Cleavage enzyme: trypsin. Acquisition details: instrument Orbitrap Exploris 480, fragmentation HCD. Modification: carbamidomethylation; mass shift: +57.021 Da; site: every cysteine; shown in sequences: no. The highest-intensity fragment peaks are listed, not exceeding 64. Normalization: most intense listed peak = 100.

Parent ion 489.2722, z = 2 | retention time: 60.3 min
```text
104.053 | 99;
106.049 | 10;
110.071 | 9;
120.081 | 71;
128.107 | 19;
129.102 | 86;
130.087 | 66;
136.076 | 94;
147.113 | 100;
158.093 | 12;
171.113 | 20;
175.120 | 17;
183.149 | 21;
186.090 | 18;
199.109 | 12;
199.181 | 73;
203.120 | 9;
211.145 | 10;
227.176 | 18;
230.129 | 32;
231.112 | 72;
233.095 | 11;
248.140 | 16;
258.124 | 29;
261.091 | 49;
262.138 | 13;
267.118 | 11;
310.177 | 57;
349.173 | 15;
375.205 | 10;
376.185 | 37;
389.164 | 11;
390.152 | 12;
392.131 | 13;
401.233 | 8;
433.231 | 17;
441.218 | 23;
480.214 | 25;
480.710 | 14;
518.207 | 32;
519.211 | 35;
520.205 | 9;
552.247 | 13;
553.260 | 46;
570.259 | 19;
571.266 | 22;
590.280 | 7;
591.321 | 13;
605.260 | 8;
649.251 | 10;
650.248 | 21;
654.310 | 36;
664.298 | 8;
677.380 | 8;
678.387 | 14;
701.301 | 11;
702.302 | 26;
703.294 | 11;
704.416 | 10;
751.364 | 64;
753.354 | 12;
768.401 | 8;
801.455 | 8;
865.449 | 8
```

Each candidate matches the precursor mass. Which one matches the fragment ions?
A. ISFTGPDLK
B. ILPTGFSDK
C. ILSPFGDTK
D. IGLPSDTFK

B. b and y ion matches: 1 for A, 8 for B, 4 for C and 2 for D.

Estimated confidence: very likely, 90%
Ion assignments: imm(F) = 120.08, y1-H2O = 129.10, y1-NH3 = 130.09, y1 = 147.11, a2 = 199.18, b2 = 227.18, y2 = 262.14, y3 = 349.17, y7^2 = 376.19, y5 = 553.26, int. PTGFSD = 605.26, y6 = 654.31, y7 = 751.36